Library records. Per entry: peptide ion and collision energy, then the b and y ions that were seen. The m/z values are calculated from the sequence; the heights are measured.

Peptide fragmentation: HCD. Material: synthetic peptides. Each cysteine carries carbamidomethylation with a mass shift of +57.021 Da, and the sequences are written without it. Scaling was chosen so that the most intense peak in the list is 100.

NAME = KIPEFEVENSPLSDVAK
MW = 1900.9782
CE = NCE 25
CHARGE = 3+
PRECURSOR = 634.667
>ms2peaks
147.113 | 5 y1 / 218.150 | 5 y2 / 242.186 | 22 b2 / 317.218 | 4 y3 /
365.211 | 63 y7(2+) / 372.700 | 6 b6(2+) / 408.727 | 12 y8(2+) / 422.234 | 3 b7(2+) /
432.245 | 4 y4 / 465.748 | 3 y9(2+) / 468.282 | 5 b4 / 486.755 | 7 b8(2+) /
519.277 | 16 y5 / 530.269 | 2 y10(2+) / 543.777 | 6 b9(2+) / 579.804 | 2 y11(2+) /
587.293 | 25 b10(2+) / 615.350 | 7 b5 / 632.361 | 13 y6 / 635.819 | 2 b11(2+) /
729.414 | 100 y7 / 744.393 | 29 b6 / 816.446 | 22 y8 / 830.907 | 14 y15(2+) /
843.461 | 21 b7 / 878.444 | 2 b16(2+) / 930.489 | 24 y9 / 972.504 | 18 b8 /
1059.532 | 9 y10 / 1086.547 | 10 b9 / 1158.600 | 2 y11 / 1173.579 | 10 b10
END

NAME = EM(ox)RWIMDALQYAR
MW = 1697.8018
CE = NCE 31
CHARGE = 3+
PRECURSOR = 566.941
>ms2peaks
175.119 | 24 y1 / 246.156 | 11 y2 / 325.685 | 4 y5(2+) / 409.219 | 49 y3 /
489.712 | 8 b7(2+) / 525.231 | 8 b8(2+) / 537.278 | 100 y4 / 619.266 | 4 b4 /
650.362 | 60 y5 / 711.869 | 4 y11(2+) / 721.399 | 26 y6 / 785.387 | 3 y12(2+) /
836.426 | 45 y7 / 863.390 | 6 b6 / 967.467 | 14 y8 / 978.417 | 15 b7 /
1049.454 | 23 b8 / 1162.538 | 5 b9
END

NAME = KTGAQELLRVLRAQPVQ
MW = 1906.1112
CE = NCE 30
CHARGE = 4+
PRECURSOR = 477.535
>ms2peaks
147.076 | 39 y1 / 230.150 | 3 b2 / 343.198 | 2 y3 / 358.208 | 2 b4 /
479.628 | 1 b13(3+) / 486.267 | 1 b5 / 517.311 | 6 y13(3+) / 522.314 | 100 b14(3+) /
554.665 | 18 b15(3+) / 587.688 | 66 b16(3+) / 615.310 | 2 b6 / 711.433 | 1 y12(2+) /
775.462 | 2 y13(2+) / 782.968 | 2 b14(2+) / 831.494 | 2 b15(2+)
END

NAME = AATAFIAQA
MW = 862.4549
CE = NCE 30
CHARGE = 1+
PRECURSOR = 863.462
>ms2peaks
143.081 | 4 b2 / 218.114 | 22 y2 / 244.129 | 20 b3 / 289.151 | 16 y3 /
315.166 | 59 b4 / 402.235 | 7 y4 / 462.235 | 100 b5 / 575.319 | 42 b6 /
646.356 | 17 b7
END

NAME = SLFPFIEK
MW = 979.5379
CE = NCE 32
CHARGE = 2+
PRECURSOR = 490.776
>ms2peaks
147.113 | 8 y1 / 201.123 | 53 b2 / 276.155 | 16 y2 / 317.184 | 25 y5(2+) /
348.192 | 2 b3 / 389.239 | 23 y3 / 390.718 | 7 y6(2+) / 536.308 | 19 y4 /
633.361 | 100 y5 / 780.429 | 64 y6
END

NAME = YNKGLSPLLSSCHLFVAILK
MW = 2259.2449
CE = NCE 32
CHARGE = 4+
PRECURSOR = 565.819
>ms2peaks
136.074 | 64 immonium Y / 147.113 | 30 y1 / 187.144 | 2 y3(2+) / 260.197 | 40 y2 /
278.114 | 4 b2 / 332.177 | 2 b6(2+) / 373.281 | 8 y3 / 380.703 | 26 b7(2+) /
406.208 | 2 b3 / 437.245 | 6 b8(2+) / 444.318 | 12 y4 / 463.230 | 2 b4 /
470.803 | 11 y8(2+) / 533.309 | 22 y14(3+) / 543.386 | 9 y5 / 550.818 | 15 y9(2+) /
576.314 | 8 b5 / 594.334 | 19 y10(2+) / 637.850 | 97 y11(2+) / 663.346 | 40 b6 /
690.455 | 26 y6 / 694.392 | 100 y12(2+) / 750.934 | 25 y13(2+) / 760.399 | 7 b7 /
799.460 | 21 y14(2+) / 803.539 | 18 y7 / 873.483 | 24 b8 / 940.598 | 13 y8 /
944.493 | 7 b17(2+) / 1187.661 | 3 y10 / 1274.693 | 5 y11
END

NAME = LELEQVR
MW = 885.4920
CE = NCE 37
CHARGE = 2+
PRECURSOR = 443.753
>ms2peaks
175.119 | 27 y1 / 243.134 | 34 b2 / 274.187 | 7 y2 / 402.246 | 26 y3 /
531.289 | 35 y4 / 644.373 | 100 y5 / 773.415 | 41 y6
END

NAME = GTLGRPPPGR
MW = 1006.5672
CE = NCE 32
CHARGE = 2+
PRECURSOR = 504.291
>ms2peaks
159.076 | 6 b2 / 175.119 | 21 y1 / 262.153 | 4 y5(2+) / 272.160 | 3 b3 /
291.672 | 3 b6(2+) / 329.193 | 4 y3 / 340.198 | 6 b7(2+) / 388.724 | 3 b8(2+) /
425.256 | 3 y8(2+) / 426.246 | 6 y4 / 485.283 | 45 b5 / 523.299 | 100 y5 /
582.336 | 3 b6 / 833.463 | 20 b9
END